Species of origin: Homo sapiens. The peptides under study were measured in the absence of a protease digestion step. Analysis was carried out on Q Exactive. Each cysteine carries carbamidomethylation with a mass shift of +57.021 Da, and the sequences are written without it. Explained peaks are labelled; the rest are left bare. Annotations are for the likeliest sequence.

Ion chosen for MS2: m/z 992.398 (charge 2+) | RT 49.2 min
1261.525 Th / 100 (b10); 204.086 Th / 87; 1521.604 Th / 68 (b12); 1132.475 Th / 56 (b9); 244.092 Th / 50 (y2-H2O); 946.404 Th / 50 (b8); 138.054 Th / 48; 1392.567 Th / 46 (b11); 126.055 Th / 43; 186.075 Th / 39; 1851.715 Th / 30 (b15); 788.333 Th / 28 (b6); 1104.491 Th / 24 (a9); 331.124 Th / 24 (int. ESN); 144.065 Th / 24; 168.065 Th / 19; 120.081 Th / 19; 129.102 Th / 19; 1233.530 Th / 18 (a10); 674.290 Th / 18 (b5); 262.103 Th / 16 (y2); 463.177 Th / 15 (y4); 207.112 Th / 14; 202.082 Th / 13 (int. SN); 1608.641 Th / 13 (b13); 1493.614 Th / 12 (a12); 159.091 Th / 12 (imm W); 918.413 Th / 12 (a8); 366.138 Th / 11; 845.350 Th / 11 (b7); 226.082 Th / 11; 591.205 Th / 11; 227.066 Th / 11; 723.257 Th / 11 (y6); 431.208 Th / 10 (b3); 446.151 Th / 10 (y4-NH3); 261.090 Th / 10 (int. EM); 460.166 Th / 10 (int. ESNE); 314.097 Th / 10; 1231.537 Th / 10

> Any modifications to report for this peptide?
Yes, this peptide carries acetylation on the N-terminus.

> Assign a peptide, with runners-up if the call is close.
(+42.01)-MTRDQNGTWEMESNEN
Match confidence: 99%
Competing matches: none found

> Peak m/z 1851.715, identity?
m/z 1851.715 is identified as b15, representing the first 15 residues (MTRDQNGTWEMESNE), charge 1+.

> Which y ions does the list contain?
y2, y4 and y6.

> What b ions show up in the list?
b3, b5, b6, b7, b8, b9, b10, b11, b12, b13 and b15.

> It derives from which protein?
Retinol-binding protein 2 (RBP2, P50120), residues 1 to 16.